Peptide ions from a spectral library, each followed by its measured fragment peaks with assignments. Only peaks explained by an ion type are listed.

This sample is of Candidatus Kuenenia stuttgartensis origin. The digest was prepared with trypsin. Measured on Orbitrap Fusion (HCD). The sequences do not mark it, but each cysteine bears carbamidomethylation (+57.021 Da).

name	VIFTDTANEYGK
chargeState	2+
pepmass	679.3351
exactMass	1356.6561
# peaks
- moz:120.0815, RelativeIntensity:2803, ion:imm(F)
- moz:129.1030, RelativeIntensity:737, ion:y_1-H2O
- moz:147.1138, RelativeIntensity:467, ion:y_1
- moz:173.0932, RelativeIntensity:402, ion:int(TA)
- moz:185.1659, RelativeIntensity:10000, ion:a_2
- moz:204.1354, RelativeIntensity:719, ion:y_2
- moz:213.1610, RelativeIntensity:4514, ion:b_2
- moz:221.1297, RelativeIntensity:1322, ion:int(FT-CO)
- moz:244.0940, RelativeIntensity:300, ion:int(NE)
- moz:249.1247, RelativeIntensity:906, ion:int(FT)
- moz:346.1411, RelativeIntensity:310, ion:int(FTD-H2O)
- moz:360.2304, RelativeIntensity:335, ion:b_3
- moz:364.1519, RelativeIntensity:265, ion:int(FTD)
- moz:367.1995, RelativeIntensity:1514, ion:y_3
- moz:465.2000, RelativeIntensity:268, ion:int(FTDT)
- moz:478.2331, RelativeIntensity:375, ion:y_4-H2O
- moz:496.2430, RelativeIntensity:633, ion:y_4
- moz:564.2563, RelativeIntensity:735, ion:y_10-H2O 2+
- moz:610.2864, RelativeIntensity:1454, ion:y_5
- moz:620.7988, RelativeIntensity:335, ion:y_11-H2O 2+
- moz:681.3234, RelativeIntensity:1367, ion:y_6
- moz:782.3721, RelativeIntensity:2510, ion:y_7
- moz:879.3894, RelativeIntensity:298, ion:y_8-H2O
- moz:897.3998, RelativeIntensity:4160, ion:y_8
- moz:980.4370, RelativeIntensity:436, ion:y_9-H2O
- moz:998.4476, RelativeIntensity:5410, ion:y_9
- moz:1127.5066, RelativeIntensity:1326, ion:y_10-H2O
- moz:1145.5166, RelativeIntensity:9126, ion:y_10
- moz:1258.5985, RelativeIntensity:381, ion:y_11
Assignment confidence: 99%